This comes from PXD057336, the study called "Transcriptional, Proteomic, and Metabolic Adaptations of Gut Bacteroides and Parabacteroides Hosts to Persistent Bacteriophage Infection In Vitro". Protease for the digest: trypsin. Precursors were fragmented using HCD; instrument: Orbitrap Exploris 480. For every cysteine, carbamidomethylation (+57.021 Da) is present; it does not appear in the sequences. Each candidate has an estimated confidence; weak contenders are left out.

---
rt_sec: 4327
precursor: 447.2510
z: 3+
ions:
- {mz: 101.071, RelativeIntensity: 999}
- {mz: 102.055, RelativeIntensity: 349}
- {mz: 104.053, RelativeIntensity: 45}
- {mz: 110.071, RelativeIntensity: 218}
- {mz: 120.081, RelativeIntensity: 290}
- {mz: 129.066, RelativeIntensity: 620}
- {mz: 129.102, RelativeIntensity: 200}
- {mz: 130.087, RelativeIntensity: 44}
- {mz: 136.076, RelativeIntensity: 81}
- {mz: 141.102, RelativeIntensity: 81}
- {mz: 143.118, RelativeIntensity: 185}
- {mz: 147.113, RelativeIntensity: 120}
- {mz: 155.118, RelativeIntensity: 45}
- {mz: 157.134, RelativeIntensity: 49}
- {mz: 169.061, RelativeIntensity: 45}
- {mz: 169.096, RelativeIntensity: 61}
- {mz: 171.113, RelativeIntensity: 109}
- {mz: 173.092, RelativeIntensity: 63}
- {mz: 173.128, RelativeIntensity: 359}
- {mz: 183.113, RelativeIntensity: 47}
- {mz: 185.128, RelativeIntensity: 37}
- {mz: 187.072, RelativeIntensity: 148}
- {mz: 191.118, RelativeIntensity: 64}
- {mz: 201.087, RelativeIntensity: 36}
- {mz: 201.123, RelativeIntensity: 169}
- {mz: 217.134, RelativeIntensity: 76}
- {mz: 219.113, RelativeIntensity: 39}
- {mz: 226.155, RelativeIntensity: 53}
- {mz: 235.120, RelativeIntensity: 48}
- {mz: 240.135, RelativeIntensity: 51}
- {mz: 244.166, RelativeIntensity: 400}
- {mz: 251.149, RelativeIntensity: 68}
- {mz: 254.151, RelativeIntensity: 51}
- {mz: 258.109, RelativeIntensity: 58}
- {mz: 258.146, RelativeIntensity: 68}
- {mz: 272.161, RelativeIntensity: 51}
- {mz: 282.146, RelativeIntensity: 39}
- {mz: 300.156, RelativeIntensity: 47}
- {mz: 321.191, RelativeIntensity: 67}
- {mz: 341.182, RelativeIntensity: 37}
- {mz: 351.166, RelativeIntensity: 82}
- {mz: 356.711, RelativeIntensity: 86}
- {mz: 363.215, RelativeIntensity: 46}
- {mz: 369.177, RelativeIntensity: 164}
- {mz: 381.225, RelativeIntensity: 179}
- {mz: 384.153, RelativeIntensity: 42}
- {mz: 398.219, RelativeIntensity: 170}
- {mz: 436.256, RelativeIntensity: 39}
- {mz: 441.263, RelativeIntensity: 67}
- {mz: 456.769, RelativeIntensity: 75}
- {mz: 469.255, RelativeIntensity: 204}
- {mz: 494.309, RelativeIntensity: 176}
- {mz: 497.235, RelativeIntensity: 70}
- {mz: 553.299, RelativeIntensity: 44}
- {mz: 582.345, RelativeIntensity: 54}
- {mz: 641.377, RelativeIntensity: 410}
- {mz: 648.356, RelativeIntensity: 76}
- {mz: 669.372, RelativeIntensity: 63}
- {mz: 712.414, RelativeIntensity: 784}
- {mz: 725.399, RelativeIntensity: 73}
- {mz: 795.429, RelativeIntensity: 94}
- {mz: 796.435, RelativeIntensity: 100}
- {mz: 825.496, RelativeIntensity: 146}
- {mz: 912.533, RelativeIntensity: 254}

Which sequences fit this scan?
- GAEGLSIAFLHPK (0.99)

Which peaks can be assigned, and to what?
a2: 101.071
y6: 712.414
b2: 129.066
y5: 641.377
y2: 244.166
int. LS-CO: 173.128
imm E: 102.055
imm F: 120.081
y8: 912.533
imm H: 110.071
int. AFLH: 469.255
y1-H2O: 129.102
int. GL-CO: 143.118
y3: 381.225
y4: 494.309
int. FLH: 398.219
int. LS: 201.123
int. EG: 187.072
y7: 825.496
y1: 147.113
int. GL: 171.113
y6 2+: 356.711
y8 2+: 456.769
b6-H2O: 497.235
int. GLS: 258.146
int. LH: 251.149
y5 2+: 321.191
y3 2+: 191.118
int. AE-CO: 173.092
b3: 258.109
y2-H2O: 226.155
int. SIA-H2O: 254.151
int. GLS-H2O: 240.135
int. SIA: 272.161
int. IA-CO: 157.134
int. HP: 235.120
int. LS-H2O: 183.113
int. EGL: 300.156
y3-H2O: 363.215
int. EG-H2O: 169.061
y1-NH3: 130.087
int. EGL-H2O: 282.146
int. AF: 219.113
int. IA: 185.128
int. AE: 201.087

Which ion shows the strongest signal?
At m/z 101.071: a2, corresponding to the first 2 residues (GA), charge 1+, minus CO.

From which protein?
Methylmalonyl-CoA epimerase (mce, A0AB37MDU6, Bacteroides intestinalis), residues 110 to 122.

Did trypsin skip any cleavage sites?
There are none.

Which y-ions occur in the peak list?
y1, y2, y3, y4, y5, y6, y7 and y8.